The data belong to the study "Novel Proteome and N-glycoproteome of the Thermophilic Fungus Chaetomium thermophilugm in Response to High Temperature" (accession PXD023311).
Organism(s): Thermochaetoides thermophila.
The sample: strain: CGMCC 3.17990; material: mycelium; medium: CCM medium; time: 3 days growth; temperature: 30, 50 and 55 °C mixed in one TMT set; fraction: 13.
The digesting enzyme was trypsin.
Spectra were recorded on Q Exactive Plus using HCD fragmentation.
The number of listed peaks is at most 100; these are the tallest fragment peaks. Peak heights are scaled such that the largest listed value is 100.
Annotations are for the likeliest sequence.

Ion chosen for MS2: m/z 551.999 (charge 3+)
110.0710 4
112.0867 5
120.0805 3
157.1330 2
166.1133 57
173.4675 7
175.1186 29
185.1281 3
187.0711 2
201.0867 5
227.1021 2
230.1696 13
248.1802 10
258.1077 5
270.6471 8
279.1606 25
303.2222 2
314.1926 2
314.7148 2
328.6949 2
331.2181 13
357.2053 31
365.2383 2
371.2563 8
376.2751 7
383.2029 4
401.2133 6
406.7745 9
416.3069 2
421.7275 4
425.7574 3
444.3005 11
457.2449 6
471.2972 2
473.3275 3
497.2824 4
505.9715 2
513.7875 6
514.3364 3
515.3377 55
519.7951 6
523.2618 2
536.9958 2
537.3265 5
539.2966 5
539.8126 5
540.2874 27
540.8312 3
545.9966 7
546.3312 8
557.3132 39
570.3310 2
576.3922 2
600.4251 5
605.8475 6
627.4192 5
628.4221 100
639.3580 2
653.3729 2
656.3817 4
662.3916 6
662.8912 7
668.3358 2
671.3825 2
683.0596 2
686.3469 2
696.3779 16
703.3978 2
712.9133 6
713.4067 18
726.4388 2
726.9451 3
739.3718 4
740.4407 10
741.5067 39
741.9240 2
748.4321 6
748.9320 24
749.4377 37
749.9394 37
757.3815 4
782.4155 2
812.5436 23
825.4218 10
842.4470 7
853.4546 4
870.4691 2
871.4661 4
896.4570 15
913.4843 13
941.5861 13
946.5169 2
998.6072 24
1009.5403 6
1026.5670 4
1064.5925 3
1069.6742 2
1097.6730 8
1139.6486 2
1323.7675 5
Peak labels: {"y1": 175.12, "y2++": 166.11, "y4": 557.31, "y4++": 279.16, "y5": 656.38, "y5++": 328.69, "y6": 713.41, "y6++": 357.21, "y7": 842.45, "y7++": 421.73, "y8": 913.48, "y8++": 457.24, "y9": 1026.57, "y9++": 513.79, "y10": 1139.65, "y10++": 570.33, "y11++": 605.85, "y12++": 662.39, "b1": 331.22, "b2": 444.30, "b3": 515.34, "b4": 628.42, "b5": 741.51, "b6": 812.54, "b7": 941.59, "b8": 998.61, "b9": 1097.67, "b11": 1323.77, "b12++": 740.44, "y2-NH3": 314.19, "y4-NH3": 540.29, "y4-NH3++": 270.65, "y5-NH3": 639.36, "y6-NH3": 696.38, "y7-NH3": 825.42, "y8-NH3": 896.46, "y9-NH3": 1009.54, "a1": 303.22, "a2": 416.31, "a4": 600.43, "a9": 1069.67, "p-H2O+++": 546.00, "internal-IA-CO": 157.13, "internal-IA": 185.13, "internal-EG": 187.07, "internal-AE": 201.09, "internal-PE": 227.10, "internal-AEG": 258.11, "internal-PER": 383.20, "imm(R-NH3)": 112.09, "intact tag": 230.17, "p-H2O+++ isotope": 546.33, "y12++ isotope": 662.89}
Candidate: (tmt)-TIAIIAEGVPERR, 99%
Chemical formula: C70[13C]4H129N20[15N]O21; Calculated monoisotopic mass: 1652.9776 Da; Bond coverage: 11 of 12; Protein: ATP citrate synthase (CTHT_0015950, G0S246); Taxon: Chaetomium thermophilum; Observed mass: 1652.975 Da; Order not shown by the fragments: P10-E11